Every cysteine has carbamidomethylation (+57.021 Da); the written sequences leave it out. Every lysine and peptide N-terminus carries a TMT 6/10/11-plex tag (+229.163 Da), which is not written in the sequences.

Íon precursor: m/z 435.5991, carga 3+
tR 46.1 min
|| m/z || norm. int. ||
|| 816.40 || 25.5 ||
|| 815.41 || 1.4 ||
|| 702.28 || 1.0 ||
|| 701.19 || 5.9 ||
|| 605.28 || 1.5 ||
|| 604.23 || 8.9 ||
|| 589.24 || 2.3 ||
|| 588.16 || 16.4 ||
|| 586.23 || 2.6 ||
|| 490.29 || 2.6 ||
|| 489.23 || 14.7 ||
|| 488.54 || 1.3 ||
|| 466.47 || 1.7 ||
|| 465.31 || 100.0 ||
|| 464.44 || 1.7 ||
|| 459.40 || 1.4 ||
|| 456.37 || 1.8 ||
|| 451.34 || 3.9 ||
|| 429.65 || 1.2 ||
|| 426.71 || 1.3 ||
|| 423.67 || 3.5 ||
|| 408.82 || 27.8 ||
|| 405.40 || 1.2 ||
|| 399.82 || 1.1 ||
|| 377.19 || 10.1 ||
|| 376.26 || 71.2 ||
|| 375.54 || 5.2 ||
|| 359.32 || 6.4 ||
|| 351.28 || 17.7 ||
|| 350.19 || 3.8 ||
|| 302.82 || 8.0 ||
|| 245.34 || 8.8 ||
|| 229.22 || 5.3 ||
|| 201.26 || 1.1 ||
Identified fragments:
376.26	y1
489.23	y2
245.34	y2 2+
604.23	y3
302.82	y3 2+
423.67	y5 2+
588.16	b4
701.19	b5
351.28	b5 2+
816.40	b6
408.82	b6 2+
465.31	b7 2+
586.23	y3-H2O
350.19	y4-H2O 2+
377.19	y1 iso1
490.29	y2 iso1
589.24	b4 iso1
605.28	y3 iso1
702.28	b5 iso1
Likeliest peptide: ASAELDIK
Posterior probability: 99%
Mods: only the fixed ones
Formula: C52[13C]8H103N11[15N]2O18
Precursor error: +0.1 ppm
Cleavages seen: 5 of 7
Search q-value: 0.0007

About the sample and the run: Organism: Mus musculus. Protein cleavage by trypsin. Fragmented by CID. Expect fragment mass errors of up to 0.5 m/z.